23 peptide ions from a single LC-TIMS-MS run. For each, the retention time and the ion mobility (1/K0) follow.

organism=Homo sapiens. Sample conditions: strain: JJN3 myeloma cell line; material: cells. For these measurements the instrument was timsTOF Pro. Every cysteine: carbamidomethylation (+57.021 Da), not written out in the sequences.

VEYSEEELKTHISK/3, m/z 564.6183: 46.8 min, 1/K0 0.819
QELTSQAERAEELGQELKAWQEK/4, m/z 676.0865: 86.9 min, 1/K0 0.926
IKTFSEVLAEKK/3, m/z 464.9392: 48.5 min, 1/K0 0.749
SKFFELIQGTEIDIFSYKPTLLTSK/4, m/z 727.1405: 110.0 min, 1/K0 0.966
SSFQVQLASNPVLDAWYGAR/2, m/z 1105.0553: 106.4 min, 1/K0 1.217
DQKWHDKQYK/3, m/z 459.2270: 11.2 min, 1/K0 0.721
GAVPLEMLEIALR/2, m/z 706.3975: 109.7 min, 1/K0 0.971
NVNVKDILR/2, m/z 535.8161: 54.4 min, 1/K0 0.871
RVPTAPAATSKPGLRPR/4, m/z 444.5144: 34.4 min, 1/K0 0.801
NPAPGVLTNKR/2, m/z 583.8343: 32.7 min, 1/K0 0.913
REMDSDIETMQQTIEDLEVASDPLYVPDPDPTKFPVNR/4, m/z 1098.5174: 111.3 min, 1/K0 0.986
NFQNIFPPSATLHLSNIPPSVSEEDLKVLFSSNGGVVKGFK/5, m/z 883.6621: 107.9 min, 1/K0 1.087
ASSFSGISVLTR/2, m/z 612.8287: 74.7 min, 1/K0 0.907
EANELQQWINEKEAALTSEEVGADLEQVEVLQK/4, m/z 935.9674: 109.3 min, 1/K0 1.083
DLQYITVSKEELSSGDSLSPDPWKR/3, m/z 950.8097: 90.8 min, 1/K0 1.070
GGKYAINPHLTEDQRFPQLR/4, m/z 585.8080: 65.8 min, 1/K0 0.866
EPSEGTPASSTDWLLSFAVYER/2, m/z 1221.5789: 100.9 min, 1/K0 1.242
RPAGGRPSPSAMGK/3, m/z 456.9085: 11.6 min, 1/K0 0.766
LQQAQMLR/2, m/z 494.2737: 40.3 min, 1/K0 0.816
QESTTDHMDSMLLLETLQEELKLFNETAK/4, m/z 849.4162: 114.6 min, 1/K0 0.979
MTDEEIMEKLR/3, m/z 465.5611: 67.2 min, 1/K0 0.791
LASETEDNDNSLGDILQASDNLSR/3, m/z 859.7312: 94.3 min, 1/K0 0.955
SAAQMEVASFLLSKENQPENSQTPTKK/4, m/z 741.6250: 78.6 min, 1/K0 0.926